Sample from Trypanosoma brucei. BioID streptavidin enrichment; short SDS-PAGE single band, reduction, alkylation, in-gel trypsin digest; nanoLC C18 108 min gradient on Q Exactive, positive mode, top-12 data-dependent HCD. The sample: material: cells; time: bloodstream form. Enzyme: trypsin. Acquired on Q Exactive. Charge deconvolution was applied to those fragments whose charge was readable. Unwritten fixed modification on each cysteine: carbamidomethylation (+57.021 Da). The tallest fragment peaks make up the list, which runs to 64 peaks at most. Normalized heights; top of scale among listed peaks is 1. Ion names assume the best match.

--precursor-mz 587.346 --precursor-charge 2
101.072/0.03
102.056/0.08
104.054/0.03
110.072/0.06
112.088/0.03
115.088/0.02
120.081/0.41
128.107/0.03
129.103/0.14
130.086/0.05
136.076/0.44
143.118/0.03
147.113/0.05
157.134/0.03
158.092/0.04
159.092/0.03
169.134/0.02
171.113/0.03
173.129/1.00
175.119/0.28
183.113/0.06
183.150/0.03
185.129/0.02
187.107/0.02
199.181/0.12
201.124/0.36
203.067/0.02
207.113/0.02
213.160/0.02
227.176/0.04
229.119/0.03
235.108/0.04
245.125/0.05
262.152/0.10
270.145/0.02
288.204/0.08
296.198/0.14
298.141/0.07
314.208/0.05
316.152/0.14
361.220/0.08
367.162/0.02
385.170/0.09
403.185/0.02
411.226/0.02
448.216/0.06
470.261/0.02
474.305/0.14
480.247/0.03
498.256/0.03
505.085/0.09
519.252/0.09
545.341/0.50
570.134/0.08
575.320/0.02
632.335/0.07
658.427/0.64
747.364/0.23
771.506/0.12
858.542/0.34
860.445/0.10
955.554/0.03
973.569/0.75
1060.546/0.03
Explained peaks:
| m/z | ion |
|---|---|
| 175.12 | y1 |
| 262.15 | y2 |
| 361.22 | y3 |
| 474.31 | y4 |
| 545.34 | y5 |
| 658.43 | y6 |
| 771.51 | y7 |
| 858.54 | y8 |
| 973.57 | y9 |
| 201.12 | b2 |
| 316.15 | b3 |
| 403.19 | b4 |
| 158.09 | y1-NH3 |
| 245.13 | y2-NH3 |
| 955.55 | y9-H2O |
| 183.11 | b2-H2O |
| 298.14 | b3-H2O |
| 385.17 | b4-H2O |
| 498.26 | b5-H2O |
| 173.13 | a2 |
| 157.13 | int(LA-CO) |
| 185.13 | int(LA) |
| 187.11 | int(VS) |
| 199.18 | int(LL-CO) |
| 203.07 | int(DS) |
| 213.16 | int(LV) |
| 227.18 | int(LL) |
| 229.12 | int(LD) |
| 296.20 | int(SLL-H2O) |
| 314.21 | int(SLL) |
| 112.09 | immonium R-NH3 |
Leading candidate: SLDSLLALVSR - 99%
Modifications: none
Molecular formula: C51H92N14O17
Calculated mass: 1172.6765 Da
Matched intensity: 68%
Bonds covered: 9 of 10
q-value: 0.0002
From protein: SEC7 domain-containing protein (Tb11.01.7610, Q381I9)
Organism: Trypanosoma brucei
Neutral mass: 1172.677 Da
Residues whose order the peaks leave open: S1-L2